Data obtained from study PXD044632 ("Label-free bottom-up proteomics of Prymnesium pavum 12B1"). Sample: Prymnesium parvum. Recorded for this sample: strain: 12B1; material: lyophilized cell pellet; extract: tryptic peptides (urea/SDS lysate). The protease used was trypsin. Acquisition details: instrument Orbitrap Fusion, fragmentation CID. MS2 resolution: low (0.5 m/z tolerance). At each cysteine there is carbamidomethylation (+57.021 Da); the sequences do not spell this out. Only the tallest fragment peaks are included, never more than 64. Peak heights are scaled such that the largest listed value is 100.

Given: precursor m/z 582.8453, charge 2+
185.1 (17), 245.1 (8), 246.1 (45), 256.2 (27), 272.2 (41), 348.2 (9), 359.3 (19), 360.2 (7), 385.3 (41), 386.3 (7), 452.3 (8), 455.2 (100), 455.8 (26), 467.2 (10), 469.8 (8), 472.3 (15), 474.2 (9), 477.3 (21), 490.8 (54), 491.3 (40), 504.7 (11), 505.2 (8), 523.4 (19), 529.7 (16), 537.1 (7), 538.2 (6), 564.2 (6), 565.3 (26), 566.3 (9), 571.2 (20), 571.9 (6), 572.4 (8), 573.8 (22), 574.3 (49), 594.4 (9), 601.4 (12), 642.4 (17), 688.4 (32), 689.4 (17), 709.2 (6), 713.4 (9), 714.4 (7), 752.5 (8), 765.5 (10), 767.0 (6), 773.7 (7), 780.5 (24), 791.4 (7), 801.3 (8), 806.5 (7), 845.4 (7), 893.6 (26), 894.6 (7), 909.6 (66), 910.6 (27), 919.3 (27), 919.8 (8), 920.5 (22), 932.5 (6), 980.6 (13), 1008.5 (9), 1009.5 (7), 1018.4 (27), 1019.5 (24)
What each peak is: [(272.2, "y2+ +PR"), (385.3, "y3+ +L"), (642.4, "y5+ +AW"), (713.4, "y6+ +A"), (909.6, "y8+ +PV"), (455.2, "y8++"), (980.6, "y9+ +A"), (490.8, "y9++"), (185.1, "b2+ +LA"), (256.2, "b3+ +A"), (452.3, "b5+ +PV"), (523.4, "b6+ +A"), (594.4, "b7+ +A"), (780.5, "b8+ +W"), (893.6, "b9+ +L"), (752.5, "a8+"), (574.3, "prec-H2O++"), (386.3, "y3+ isotope"), (894.6, "b9+ isotope"), (910.6, "y8+ isotope")]
Peptide matches:
  LAAPVAAWLPR, 99%
Modified residues: none
Calculated mass: 1163.6815 Da
Error: -4.7 ppm
Share of listed intensity explained: 48%
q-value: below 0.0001
Source protein: Calponin-homology (CH) domain-containing protein (AB1Y20_004904, A0AB34IZJ4)
Protein positions: 626-636
Species: Prymnesium parvum
Order not shown by the fragments: L1-A2, P4-V5, P10-R11